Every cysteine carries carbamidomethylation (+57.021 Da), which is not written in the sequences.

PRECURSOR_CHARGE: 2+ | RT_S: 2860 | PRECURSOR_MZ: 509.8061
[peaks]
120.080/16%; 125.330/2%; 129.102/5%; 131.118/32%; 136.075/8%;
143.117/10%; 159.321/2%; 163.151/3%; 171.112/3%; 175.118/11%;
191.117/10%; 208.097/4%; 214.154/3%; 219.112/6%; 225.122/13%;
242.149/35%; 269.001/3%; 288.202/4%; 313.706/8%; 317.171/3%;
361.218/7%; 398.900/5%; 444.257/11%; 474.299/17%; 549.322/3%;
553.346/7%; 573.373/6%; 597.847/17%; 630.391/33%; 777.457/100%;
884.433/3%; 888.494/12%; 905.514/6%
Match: LQFGVISVR (prob. 99%)
Elemental formula: C47H79N13O12 | Matched intensity: 66% | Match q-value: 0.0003 | From protein: DreBriN 1/DreBriN-like (Where Drebrin is from Developmentally REgulated BRaIN protein) family homolog (dbn-1, Q9XUT0) | Residues: 62-70 | Organism: Caenorhabditis elegans | Precursor neutral mass: 1017.598 Da | Order not shown by the fragments: S7-V8
Assigned peaks:
175.118	y1 +R
361.218	y3 +SV
474.299	y4 +I
573.373	y5 +V
630.391	y6 +G
777.457	y7 +F
905.514	y8 +Q
242.149	b2 +LQ
888.494	y8-NH3
444.257	y8-H2O^2+
225.122	b2-NH3
214.154	a2
120.080	F immonium

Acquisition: The origin of the sample is Caenorhabditis elegans. Conditions of this sample: material: embryos; treatment: heat stress (26 °C); extract: GFP-Trap immunoprecipitation. enzyme=trypsin. MS instrument: Orbitrap Exploris 480 | fragmentation: HCD.